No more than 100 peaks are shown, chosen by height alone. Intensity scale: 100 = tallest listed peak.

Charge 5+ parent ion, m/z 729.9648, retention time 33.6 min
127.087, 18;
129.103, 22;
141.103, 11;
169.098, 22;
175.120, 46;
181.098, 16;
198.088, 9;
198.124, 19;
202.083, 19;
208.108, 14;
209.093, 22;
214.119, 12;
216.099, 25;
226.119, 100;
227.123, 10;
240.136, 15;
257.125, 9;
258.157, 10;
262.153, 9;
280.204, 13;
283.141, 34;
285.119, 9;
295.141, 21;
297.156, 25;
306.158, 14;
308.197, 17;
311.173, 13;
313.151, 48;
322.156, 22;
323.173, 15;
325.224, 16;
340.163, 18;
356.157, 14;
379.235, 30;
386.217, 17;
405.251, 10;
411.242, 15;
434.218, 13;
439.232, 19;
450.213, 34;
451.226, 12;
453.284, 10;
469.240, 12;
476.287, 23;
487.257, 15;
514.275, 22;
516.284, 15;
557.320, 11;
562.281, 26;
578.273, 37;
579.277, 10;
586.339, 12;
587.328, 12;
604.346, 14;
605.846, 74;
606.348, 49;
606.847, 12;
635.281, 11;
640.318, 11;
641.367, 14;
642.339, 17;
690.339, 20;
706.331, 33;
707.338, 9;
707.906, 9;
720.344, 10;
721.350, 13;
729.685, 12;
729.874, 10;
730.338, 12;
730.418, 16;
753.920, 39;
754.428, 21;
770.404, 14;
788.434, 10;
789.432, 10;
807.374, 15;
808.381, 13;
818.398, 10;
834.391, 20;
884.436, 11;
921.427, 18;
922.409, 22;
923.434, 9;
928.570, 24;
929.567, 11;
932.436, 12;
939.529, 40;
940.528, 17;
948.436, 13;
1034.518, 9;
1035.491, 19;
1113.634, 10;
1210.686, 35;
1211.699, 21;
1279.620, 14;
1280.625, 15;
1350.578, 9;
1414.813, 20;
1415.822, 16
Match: ISQSAPVKQPPPLAPQSPQGGVMGGSNSNQQQQM(ox)R
Estimated probability: 90%
Modified residues: oxidation on M34
Error: +2.4 ppm
Explained intensity: 23%
From protein: Transcriptional coactivator YAP1 (YAP1, P46937)
Taxon: Homo sapiens
Precursor neutral mass: 3644.788 Da
Residues the ladder does not order: I1-A5, P6-Q9, P10-A14, P15-M23, G24-S28
What each peak is: 175.12 [y(1)+ +R], 322.16 [y(2)+ +M(ox)], 450.21 [y(3)+ +Q], 578.27 [y(4)+ +Q], 706.33 [y(5)+ +Q], 834.39 [y(6)+ +Q], 948.44 [y(7)+ +N], 1350.58 [y(12)+], 487.26 [b(5)+], 939.53 [b(9)+], 1414.81 [b(14)+], 707.91 [b(14)++], 258.16 [y(2)-CH4SO+], 386.22 [y(3)-CH4SO+], 514.28 [y(4)-CH4SO+], 884.44 [y(7)-CH4SO+], 311.17 [b(3)-H2O+], 469.24 [b(5)-H2O+], 579.28 [y(4)+ isotope], 707.34 [y(5)+ isotope], 940.53 [b(9)+ isotope], 1415.82 [b(14)+ isotope]

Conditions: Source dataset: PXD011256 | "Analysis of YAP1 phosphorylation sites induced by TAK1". Taxon: Homo sapiens. Proteins were cut into peptides with trypsin. Peptides were fragmented with HCD and the spectra were recorded on LTQ Orbitrap Elite.